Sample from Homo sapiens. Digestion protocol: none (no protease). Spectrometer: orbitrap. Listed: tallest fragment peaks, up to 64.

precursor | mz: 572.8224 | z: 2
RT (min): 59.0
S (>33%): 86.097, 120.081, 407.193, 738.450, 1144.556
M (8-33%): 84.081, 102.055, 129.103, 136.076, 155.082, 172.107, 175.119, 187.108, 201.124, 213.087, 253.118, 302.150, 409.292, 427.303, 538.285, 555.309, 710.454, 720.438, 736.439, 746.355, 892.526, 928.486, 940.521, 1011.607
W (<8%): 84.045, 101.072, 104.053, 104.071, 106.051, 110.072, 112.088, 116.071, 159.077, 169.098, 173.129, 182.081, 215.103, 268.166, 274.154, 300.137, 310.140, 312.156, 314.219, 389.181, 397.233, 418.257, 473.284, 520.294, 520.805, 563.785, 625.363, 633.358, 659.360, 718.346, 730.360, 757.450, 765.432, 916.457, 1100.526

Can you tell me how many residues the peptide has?
11 residues long.

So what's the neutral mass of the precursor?
The expression (m/z − 1.00728) × 2 evaluates to 1143.630 Da.

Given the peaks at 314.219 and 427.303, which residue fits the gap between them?
The interval measures 113.084 and matches leucine or isoleucine (L/I), residue mass 113.084.

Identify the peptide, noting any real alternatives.
KGKIPDVPGFS [99%]

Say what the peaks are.
y1 106.05; y2 253.12; y3 310.14; y4 407.19; y7 718.35; b3 314.22; b4 427.30; b7 738.45; b8 2+ 418.26; b9 892.53; y4-H2O 389.18; b2-NH3 169.10; b4-H2O 409.29; b7-H2O 720.44; a7 710.45; internal PGF 302.15; internal PDV 312.16; imm. K-NH3 84.08; imm. L/I 86.10; imm. F 120.08

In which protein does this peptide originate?
Arginase-1 (ARG1, P05089), residues 153 to 163.

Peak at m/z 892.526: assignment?
For m/z 892.526, the assignment is b9: the first 9 residues (KGKIPDVPG), charge 1+.